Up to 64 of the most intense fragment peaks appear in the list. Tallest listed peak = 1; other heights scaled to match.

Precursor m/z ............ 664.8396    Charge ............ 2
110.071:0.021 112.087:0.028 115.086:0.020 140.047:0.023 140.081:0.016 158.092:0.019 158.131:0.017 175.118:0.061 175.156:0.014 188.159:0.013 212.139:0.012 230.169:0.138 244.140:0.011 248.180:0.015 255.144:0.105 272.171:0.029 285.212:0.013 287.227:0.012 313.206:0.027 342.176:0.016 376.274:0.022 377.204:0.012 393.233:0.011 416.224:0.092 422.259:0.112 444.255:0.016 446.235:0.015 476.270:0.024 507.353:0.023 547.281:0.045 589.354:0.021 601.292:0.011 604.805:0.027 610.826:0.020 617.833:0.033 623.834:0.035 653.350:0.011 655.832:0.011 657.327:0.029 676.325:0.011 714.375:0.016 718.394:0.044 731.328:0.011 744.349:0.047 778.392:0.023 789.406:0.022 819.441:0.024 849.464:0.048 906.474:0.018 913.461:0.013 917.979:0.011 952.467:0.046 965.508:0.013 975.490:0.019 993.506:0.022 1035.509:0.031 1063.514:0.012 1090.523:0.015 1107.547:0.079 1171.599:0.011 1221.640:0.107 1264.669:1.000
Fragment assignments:
y(1) +R 175.118
y(2) +P 272.171
y(4) +SS 446.235
y(5) +T 547.281
y(6) +E 676.325
y(7) +I 789.406
y(8) +Y 952.467
b(1) +(+229.16)-M(+15.99) 377.204
b(3) +YI 653.350
y(1)-NH3 158.092
y(2)-NH3 255.144
y(3)-NH3 342.176
b(2)-CH4SO 476.270
b(3)-CH4SO 589.354
b(4)-CH4SO 718.394
b(5)-CH4SO 819.441
b(6)-CH4SO 906.474
b(7)-CH4SO 993.506
precursor-H2O++ 655.832
imm R-NH3 112.087
intact tag 230.169
Interpretation: (+229.16)-M(+15.99)YIETSSPR
Match confidence: 90%
Chemical formula: C54[13C]4H94N13[15N]O19S
Mass error: +0.1 ppm
Bonds covered: 7 of 8
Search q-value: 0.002
Order taken from the database: none

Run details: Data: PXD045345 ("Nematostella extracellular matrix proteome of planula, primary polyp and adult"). The origin of the sample is Nematostella vectensis. Experimental condition: material: decellularized mesoglea (extracellular matrix). Protease: trypsin. Data acquired on Q Exactive.